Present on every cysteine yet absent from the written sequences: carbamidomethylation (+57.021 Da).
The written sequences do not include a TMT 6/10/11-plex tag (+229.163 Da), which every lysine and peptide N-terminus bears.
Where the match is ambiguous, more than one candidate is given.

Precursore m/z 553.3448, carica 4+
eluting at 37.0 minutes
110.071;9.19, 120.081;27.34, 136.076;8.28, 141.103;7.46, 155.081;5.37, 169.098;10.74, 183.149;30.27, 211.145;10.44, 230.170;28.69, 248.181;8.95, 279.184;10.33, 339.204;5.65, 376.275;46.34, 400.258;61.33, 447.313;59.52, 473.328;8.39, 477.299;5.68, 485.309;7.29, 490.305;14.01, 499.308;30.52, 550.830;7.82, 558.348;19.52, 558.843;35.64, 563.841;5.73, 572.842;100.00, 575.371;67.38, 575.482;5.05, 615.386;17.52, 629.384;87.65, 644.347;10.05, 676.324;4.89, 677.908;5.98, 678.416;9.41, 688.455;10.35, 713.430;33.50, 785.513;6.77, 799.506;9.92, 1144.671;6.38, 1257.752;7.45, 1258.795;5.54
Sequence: PKDPTFIPAPIQAK
Estimated confidence: 0.99
Runners-up: none in contention
Monoisotopic mass: 2209.3443 Da
Precursor error: +2.6 ppm
Matched intensity: 83%
Backbone bonds with an ion: 10 of 13
From protein: Angiotensinogen (AGT, P01019)
Location: 53-66
Species: Homo sapiens
Ions assigned: 572.842 b(6)^2+ | 629.384 b(7)^2+ | 575.371 y(3) | 400.258 b(3)^2+ | 447.313 y(2) | 376.275 y(1) | 713.430 b(9)^2+ | 499.308 b(5)^2+ | 183.149 int(IP-CO) | 230.170 cleaved tag | 120.081 F immonium | 558.348 y(3)-NH3 | 490.305 b(5)-H2O^2+ | 169.098 int(PA) | 211.145 int(IP) | 688.455 y(4) | 799.506 b(3) | 678.416 b(8)^2+ isotope | 141.103 int(PA-CO) | 1257.752 b(7) | 785.513 y(5) | 1144.671 b(6) | 677.908 b(8)^2+ | 563.841 b(6)-H2O^2+ | 477.299 y(7)^2+ | 339.204 int(PIQ)

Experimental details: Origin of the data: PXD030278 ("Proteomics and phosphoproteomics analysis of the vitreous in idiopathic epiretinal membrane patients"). Organism(s): Homo sapiens. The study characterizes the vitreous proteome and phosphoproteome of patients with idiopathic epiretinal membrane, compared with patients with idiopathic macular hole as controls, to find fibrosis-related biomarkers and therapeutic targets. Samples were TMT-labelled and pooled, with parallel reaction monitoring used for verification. The sample: material: vitreous humor. The proteins underwent trypsin digestion. The instrument in this experiment was Orbitrap Exploris 480; ions were fragmented by HCD.